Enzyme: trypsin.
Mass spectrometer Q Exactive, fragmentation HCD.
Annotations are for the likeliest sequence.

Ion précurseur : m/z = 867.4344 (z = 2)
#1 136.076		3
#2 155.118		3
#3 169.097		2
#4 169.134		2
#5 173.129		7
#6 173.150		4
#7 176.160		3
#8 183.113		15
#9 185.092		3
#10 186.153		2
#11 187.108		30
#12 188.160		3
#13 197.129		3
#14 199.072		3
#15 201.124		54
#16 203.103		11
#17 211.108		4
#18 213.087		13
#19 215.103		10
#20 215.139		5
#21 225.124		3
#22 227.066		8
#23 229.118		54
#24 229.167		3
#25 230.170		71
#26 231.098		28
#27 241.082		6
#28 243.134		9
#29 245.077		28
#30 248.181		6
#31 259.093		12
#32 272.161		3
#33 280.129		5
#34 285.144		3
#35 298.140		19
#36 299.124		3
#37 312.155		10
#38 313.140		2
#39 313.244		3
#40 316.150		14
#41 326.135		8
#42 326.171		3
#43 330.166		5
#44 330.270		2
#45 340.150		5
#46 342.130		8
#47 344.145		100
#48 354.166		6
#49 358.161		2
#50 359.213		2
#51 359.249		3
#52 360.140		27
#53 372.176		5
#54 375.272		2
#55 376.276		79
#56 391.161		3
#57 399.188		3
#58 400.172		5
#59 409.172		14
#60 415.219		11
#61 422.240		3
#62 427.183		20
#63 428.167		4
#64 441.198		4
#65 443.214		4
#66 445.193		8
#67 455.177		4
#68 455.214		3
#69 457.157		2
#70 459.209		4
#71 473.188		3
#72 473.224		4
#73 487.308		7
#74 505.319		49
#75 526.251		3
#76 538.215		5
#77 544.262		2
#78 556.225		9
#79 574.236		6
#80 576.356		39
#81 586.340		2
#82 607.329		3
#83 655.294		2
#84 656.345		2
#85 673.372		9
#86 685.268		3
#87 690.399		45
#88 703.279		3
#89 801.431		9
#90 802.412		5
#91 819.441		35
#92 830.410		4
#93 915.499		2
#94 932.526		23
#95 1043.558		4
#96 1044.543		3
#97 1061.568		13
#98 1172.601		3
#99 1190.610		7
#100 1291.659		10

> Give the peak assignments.
376.28 is y1 +K[TMT6plex], 505.32 is y2 +E, 576.36 is y3 +A, 690.40 is y4 +N, 819.44 is y5 +E, 932.53 is y6 +L, 1061.57 is y7 +E, 1190.61 is y8 +E, 1291.66 is y9 +T, 229.12 is b2 +VE, 344.15 is b3 +D, 443.21 is b4 +V, 544.26 is b5 +T, 359.25 is y1-NH3, 487.31 is y2-H2O, 673.37 is y4-NH3, 801.43 is y5-H2O, 802.41 is y5-NH3, 915.50 is y6-NH3, 1043.56 is y7-H2O, 1044.54 is y7-NH3, 1172.60 is y8-H2O, 211.11 is b2-H2O, 326.14 is b3-H2O, 526.25 is b5-H2O, 655.29 is b6-H2O, 201.12 is a2, 316.15 is a3, 415.22 is a4, 187.11 is int. DV-CO, 203.10 is int. TE-CO, 213.09 is int. TE-H2O, 215.10 is int. DV, 215.14 is int. EL-CO, 225.12 is int. EL-H2O, 227.07 is int. ED-H2O, 231.10 is int. TE, 241.08 is int. EE-H2O, 243.13 is int. EL, 245.08 is int. ED, 259.09 is int. EE, 312.16 is int. VTE-H2O, 330.17 is int. VTE, 342.13 is int. TEE-H2O, 354.17 is int. EEL-H2O, 360.14 is int. TEE, 372.18 is int. EEL, 445.19 is int. EDVT, 459.21 is int. VTEE, 473.22 is int. TEEL, 230.17 is cleaved tag

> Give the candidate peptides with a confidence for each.
VEDVTEELENAEK[TMT6plex]
Conf.: secure, 99%

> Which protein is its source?
Heat shock protein 86 (Q25883), residues 279 to 291; number of other genes with the same peptide: 2.

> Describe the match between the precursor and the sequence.
The m/z calculates to 867.4358, so the error is -1.6 ppm.